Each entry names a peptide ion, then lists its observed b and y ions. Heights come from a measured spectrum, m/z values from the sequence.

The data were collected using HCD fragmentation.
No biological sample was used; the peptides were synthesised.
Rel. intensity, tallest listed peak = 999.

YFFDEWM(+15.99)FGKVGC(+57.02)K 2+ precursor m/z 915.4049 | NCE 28
147.11 217 y1
307.14 190 y2
311.14 999 b2
364.16 852 y3
463.23 685 y4
573.23 311 b4
648.35 520 y6
686.80 276 y11^2
702.28 175 b5
760.34 829 y12^2
795.42 749 y7
833.87 245 y13^2
888.36 145 b6
942.45 535 y8
1128.53 410 y9
1257.58 252 y10
1372.60 386 y11
1519.67 258 y12

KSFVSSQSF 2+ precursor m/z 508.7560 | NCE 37
166.09 999 y1
216.13 55 b2
253.12 452 y2
462.27 190 b4
549.30 122 b5
636.34 96 b6
764.39 116 b7
851.43 42 b8

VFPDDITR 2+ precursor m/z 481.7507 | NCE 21
175.12 6 y1
247.14 287 b2
344.20 5 b3
358.68 999 y6^2
389.25 7 y3
432.22 79 y7^2
504.28 18 y4
619.30 24 y5
716.36 832 y6
863.43 10 y7

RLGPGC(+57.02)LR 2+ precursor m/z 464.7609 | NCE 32
175.12 866 y1
241.15 55 b5^2
270.19 116 b2
288.20 120 y2
301.66 101 y5^2
321.16 80 b6^2
327.21 149 b3
330.17 33 y6^2
377.71 28 b7^2
424.27 106 b4
448.23 32 y3
481.29 272 b5
505.26 54 y4
602.31 210 y5
641.32 667 b6
659.33 999 y6
754.40 382 b7
772.41 906 y7

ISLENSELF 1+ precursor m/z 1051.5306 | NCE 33
201.12 999 b2
279.17 331 y2
314.21 176 b3
443.25 831 b4
557.29 495 b5
609.29 822 y5
644.33 293 b6
738.33 577 y6
773.37 547 b7
851.41 217 y7

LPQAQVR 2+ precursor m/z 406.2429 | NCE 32
175.12 70 y1
211.14 39 b2
274.19 22 y2
301.17 8 y5^2
339.20 8 b3
349.70 999 y6^2
402.25 43 y3
473.28 315 y4
601.34 370 y5
698.39 175 y6

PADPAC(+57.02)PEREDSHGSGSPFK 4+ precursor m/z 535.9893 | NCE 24
147.11 166 y1
169.10 271 b2
284.12 358 b3
294.18 23 y2
381.18 23 b4
391.23 28 y3
408.70 36 y8^2
452.21 583 b5
452.22 583 y9^2
488.21 202 b13^3
507.21 67 b14^3
509.73 21 y10^2
510.57 40 y14^3
535.29 27 y5
574.25 25 y11^2
584.24 100 b17^3
587.59 47 y16^3
619.76 464 b11^2
619.94 999 y17^3
622.32 35 y6
652.30 73 y12^2
658.29 797 y18^3
663.27 57 b12^2
665.61 40 b19^3
679.34 199 y7
681.97 523 y19^3
765.35 135 y14^2

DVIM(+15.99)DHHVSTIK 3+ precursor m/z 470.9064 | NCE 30
147.11 267 y1
215.10 267 b2
260.20 85 y2
328.19 14 b3
342.71 36 y6^2
361.24 46 y3
411.24 207 y7^2
432.69 7 b7^2
448.28 143 y4
468.75 89 y8^2
542.27 524 y9^2
547.34 112 y5
576.26 11 b10^2
598.81 999 y10^2
684.40 156 y6
821.46 53 y7
864.37 9 b7
936.49 115 y8
1083.53 11 y9

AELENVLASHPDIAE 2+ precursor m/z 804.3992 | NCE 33
148.06 189 y1
201.09 999 b2
219.10 177 y2
314.17 353 b3
332.18 38 y3
443.21 144 b4
544.26 569 y5
557.26 106 b5
581.30 14 b11^2
656.33 202 b6
681.32 191 y6
695.35 17 b13^2
768.35 238 y7
839.39 466 y8
927.48 13 b9
952.47 769 y9
1051.54 181 y10
1064.54 22 b10
1165.58 303 y11
1276.62 71 b12
1294.63 170 y12
1389.70 29 b13
1407.71 60 y13